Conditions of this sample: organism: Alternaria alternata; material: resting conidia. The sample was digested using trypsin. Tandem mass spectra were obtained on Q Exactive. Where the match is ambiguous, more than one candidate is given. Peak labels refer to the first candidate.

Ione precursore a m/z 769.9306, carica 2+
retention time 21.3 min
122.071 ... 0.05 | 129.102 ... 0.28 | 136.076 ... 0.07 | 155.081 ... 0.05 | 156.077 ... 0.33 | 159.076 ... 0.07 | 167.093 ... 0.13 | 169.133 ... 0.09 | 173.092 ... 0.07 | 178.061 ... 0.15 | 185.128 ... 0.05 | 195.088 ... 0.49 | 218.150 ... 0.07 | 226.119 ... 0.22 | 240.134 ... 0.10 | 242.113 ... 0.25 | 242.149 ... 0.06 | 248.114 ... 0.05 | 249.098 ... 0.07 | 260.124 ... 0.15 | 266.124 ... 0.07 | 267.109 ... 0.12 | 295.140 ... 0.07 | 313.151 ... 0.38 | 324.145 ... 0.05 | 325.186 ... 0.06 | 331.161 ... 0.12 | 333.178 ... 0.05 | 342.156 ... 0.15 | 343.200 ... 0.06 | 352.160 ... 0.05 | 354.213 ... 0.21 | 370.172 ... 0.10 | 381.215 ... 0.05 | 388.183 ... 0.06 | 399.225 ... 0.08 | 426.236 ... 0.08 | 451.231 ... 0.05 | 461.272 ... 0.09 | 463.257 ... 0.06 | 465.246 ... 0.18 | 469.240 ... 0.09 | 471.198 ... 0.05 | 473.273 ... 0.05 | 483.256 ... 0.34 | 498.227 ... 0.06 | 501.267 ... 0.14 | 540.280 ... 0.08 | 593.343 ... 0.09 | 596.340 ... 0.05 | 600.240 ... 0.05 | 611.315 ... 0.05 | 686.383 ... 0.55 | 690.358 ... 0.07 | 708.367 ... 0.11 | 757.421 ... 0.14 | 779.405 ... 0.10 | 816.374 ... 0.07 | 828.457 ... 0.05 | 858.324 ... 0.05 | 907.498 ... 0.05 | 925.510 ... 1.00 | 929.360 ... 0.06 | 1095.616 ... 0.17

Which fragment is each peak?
[(129.10, "y1-H2O"), (155.08, "int. AT-H2O"), (159.08, "b2"), (173.09, "int. AT"), (185.13, "int. AL"), (218.15, "y2"), (226.12, "int. PQ"), (240.13, "int. PAA"), (242.11, "b3-H2O"), (242.15, "int. ALG"), (260.12, "b3"), (313.15, "b4-H2O"), (331.16, "b4"), (333.18, "y3"), (343.20, "int. TALG"), (354.21, "int. PQK"), (426.24, "b5-H2O"), (461.27, "y4"), (463.26, "y9^2"), (465.25, "int. PAAPQ"), (469.24, "int. PQKD"), (473.27, "a6"), (483.26, "b6-H2O"), (501.27, "b6"), (540.28, "int. PQKDA"), (593.34, "int. PAAPQK"), (596.34, "b7-H2O"), (686.38, "y6"), (757.42, "y7"), (828.46, "y8"), (907.50, "y9-H2O"), (925.51, "y9"), (1095.62, "y11")]

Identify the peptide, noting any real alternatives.
1. SATALGIPAAPQKDAK (confidence 0.99)

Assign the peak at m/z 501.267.
At m/z 501.267 the ion is b6, which denotes the first 6 residues (SATALG), charge 1+.

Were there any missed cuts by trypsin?
1, on the C-terminal side of K13.

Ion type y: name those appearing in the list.
y2, y3, y4, y6, y7, y8, y9 and y11.

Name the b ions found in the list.
b2, b3, b4 and b6.